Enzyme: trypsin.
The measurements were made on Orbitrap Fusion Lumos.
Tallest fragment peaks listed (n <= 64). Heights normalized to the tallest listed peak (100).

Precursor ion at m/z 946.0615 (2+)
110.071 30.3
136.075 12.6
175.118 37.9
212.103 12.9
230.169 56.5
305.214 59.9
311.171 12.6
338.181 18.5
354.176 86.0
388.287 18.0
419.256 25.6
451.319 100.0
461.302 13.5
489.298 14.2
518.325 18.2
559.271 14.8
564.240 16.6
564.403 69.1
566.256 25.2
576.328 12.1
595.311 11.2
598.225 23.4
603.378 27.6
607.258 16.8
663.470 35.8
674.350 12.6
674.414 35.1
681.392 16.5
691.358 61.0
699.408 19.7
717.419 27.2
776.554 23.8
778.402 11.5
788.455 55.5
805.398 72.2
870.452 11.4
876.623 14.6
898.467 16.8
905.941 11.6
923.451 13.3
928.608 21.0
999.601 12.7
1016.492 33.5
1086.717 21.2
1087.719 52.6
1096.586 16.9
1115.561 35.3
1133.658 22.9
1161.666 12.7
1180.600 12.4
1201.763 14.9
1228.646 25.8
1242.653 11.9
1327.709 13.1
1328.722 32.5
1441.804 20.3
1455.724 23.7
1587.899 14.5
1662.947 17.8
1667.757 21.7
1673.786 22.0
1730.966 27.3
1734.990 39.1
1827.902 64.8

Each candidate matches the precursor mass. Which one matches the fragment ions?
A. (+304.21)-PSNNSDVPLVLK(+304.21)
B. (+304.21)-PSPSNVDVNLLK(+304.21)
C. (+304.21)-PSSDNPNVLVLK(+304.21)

Selected: C, (+304.21)-PSSDNPNVLVLK(+304.21). Matches among the b and y ions: 9 for A, 4 for B and 13 for C.

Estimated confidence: confident, 99%
Peak annotations:
305.214 → tag ion
311.171 → int. PNV
451.319 → y1
461.302 → a2
489.298 → b2
564.403 → y2
576.328 → b3
663.470 → y3
691.358 → b4
776.554 → y4
805.398 → b5
1016.492 → b7
1086.717 → y7
1115.561 → b8
1228.646 → b9
1327.709 → b10